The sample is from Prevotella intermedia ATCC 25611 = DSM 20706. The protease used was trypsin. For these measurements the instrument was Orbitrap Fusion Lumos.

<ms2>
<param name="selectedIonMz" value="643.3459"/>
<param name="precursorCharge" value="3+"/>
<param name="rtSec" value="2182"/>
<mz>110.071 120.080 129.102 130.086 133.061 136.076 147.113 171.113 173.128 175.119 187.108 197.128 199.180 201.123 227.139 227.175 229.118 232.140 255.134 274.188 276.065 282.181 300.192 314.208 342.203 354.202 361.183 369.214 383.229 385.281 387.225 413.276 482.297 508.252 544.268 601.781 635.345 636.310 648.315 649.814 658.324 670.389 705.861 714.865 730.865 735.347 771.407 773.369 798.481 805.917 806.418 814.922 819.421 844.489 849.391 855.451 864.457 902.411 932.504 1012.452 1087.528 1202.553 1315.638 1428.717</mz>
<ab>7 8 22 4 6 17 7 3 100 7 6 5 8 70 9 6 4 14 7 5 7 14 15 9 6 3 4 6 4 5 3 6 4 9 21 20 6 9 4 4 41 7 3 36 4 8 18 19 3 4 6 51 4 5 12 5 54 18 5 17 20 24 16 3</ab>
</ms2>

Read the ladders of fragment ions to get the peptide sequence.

The precursor, m/z 643.3459 with charge state 3+, has neutral mass 1927.016 Da.

y series | from C-terminus | start H2O + H+ (19.018):
y1 175.119: +156.101 = R
y2 232.140: +57.021 = G
y3 361.183: +129.043 = E
y4 508.252: +147.069 = F
y5 636.310: +128.058 = Q
y6 773.369: +137.059 = H
y7 902.411: +129.042 = E
y9 1087.528: +185.117 = maybe G + K; order not shown
y10 1202.553: +115.025 = D
y11 1315.638: +113.085 = L/I
y12 1428.717: +113.079 = L/I
Remainder from the last y ion to MH+: 499.31 = a gap, left open

b ladder as read from the N-terminus, with a proton (1.007) as the base:
b2 201.123: +200.116 = maybe L/I + S, or T + V; order not shown
b3 300.192: +99.069 = V
b4 387.225: +87.033 = S

The complement of y 1428.717 lies 113.09 from b 387.225: L/I

These singly charged ions give only part of the sequence: [200.116]VSLLLD[185.117]EHQFEGR. Read L as L or I.

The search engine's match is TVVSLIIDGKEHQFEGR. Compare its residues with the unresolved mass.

TV weighs 200.116, for the gap of 200.116.
GK weighs 185.116, for the gap of 185.117.
Peptide mass: 1927.016 Da (calculated).

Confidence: confident, 99%
Identified fragments: imm H (110.071), imm F (120.080), a2 (173.128), y1 (175.119), internal VS (187.108), internal LI-CO (199.180), b2 (201.123), internal LI (227.175), internal ID (229.118), y2 (232.140), b3-H2O (282.181), b3 (300.192), internal SLI (314.208), internal IID (342.203), y3 (361.183), b4-H2O (369.214), b4 (387.225), internal VSLI (413.276), b5-H2O (482.297), y4 (508.252), y9(2+) (544.268), y10(2+) (601.781), y5 (636.310), y11-NH3(2+) (649.814), y11(2+) (658.324), y12-H2O(2+) (705.861), y12(2+) (714.865), y13(2+) (771.407), y6 (773.369), y14-H2O(2+) (805.917), y14-H2O(2+)+i (806.418), y14(2+) (814.922), y15-H2O(2+) (855.451), y15(2+) (864.457), y7 (902.411), y9 (1087.528), y10 (1202.553), y11 (1315.638), y12 (1428.717)
Likely also present: DC[Carbamidomethyl]YNSYFYR/2 at m/z 644.26, with b2 (276.065), y4 (648.315), y5 (735.347), y6 (849.391), y7 (1012.452)